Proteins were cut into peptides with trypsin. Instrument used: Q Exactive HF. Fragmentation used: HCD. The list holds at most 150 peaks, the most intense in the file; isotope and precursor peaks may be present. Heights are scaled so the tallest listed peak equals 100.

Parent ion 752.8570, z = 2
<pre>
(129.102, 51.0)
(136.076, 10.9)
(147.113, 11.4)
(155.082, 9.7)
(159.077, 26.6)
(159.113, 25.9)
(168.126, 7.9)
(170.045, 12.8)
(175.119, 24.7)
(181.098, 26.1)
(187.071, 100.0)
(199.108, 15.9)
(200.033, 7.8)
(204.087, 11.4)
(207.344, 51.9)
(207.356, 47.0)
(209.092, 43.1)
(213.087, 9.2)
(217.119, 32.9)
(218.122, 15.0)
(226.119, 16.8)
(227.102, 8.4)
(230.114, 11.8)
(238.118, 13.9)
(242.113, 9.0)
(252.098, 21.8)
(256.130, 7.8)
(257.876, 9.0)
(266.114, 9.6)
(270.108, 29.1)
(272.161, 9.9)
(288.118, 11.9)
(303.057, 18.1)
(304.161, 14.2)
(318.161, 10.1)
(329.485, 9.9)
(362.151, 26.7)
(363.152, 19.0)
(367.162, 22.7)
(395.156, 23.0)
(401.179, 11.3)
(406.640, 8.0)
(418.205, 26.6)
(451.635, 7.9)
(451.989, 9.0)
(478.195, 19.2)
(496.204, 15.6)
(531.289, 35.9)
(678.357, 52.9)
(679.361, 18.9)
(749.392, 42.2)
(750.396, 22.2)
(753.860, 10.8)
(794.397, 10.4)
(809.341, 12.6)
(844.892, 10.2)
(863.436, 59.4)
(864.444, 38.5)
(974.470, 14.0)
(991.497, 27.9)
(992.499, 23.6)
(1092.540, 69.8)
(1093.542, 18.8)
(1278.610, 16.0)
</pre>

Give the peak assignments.
155.082: internal-PG; 159.077: internal-GE-28; 175.119: y1; 187.071: internal-GE; 199.108: a2; 209.092: b2-18; 227.102: b2; 230.114: internal-TQ; 256.130: a3; 266.114: b3-18; 270.108: internal-GET-18; 288.118: internal-GET; 304.161: y2; 395.156: b4-18; 401.179: y3-17; 418.205: y3; 496.204: b5-18; 531.289: y4; 678.357: y5; 679.361: y5 M+1; 749.392: y6; 750.396: y6 M+1; 809.341: b8-18; 863.436: y7; 864.444: y7 M+1; 974.470: y8-17; 991.497: y8; 992.499: y8 M+1; 1092.540: y9; 1093.542: y9 M+1; 1278.610: y11

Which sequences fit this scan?
EPGETQNAFLNER
Confidence: 0.99

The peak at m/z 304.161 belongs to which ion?
That's y2 at m/z 304.161, in other words the last 2 residues (ER), charge 1+.

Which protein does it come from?
Secretogranin-1 (CHGB, P05060), residues 190 to 202.

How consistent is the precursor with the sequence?
Calculated m/z: 752.8550; error: +2.7 ppm.

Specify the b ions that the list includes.
b2.